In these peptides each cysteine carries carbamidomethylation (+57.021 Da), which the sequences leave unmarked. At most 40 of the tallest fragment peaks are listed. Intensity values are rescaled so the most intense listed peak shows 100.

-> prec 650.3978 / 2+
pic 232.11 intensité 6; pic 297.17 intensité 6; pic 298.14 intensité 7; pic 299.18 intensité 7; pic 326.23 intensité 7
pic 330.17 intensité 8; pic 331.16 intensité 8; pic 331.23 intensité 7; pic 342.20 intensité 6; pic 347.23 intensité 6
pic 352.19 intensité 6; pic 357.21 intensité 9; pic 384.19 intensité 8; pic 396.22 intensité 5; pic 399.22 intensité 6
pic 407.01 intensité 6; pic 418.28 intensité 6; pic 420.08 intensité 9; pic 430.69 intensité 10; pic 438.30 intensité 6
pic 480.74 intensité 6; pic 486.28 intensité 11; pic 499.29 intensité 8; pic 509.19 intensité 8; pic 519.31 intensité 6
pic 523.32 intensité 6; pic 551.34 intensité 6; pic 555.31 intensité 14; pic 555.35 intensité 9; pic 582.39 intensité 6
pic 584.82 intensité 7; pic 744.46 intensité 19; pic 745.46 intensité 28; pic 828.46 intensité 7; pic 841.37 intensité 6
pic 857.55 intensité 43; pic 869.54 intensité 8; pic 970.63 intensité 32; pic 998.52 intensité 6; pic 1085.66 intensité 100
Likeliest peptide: TLDLINVLASIK
Est. probability: 90%
Molecular formula: C59H106N14O18
Theoretical neutral mass: 1298.7810 Da
Matched intensity: 44%
Organism: Schizosaccharomyces pombe
Precursor neutral mass: 1298.781 Da
Assigned peaks: y3 347.23 | y7 744.46 | y8 857.55 | y9 970.63 | y10 1085.66 | b3 330.17

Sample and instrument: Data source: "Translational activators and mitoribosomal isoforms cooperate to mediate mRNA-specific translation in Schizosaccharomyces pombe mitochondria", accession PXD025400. The sample was obtained from Schizosaccharomyces pombe 927. The proteins were cleaved with trypsin. MS used: timsTOF Pro.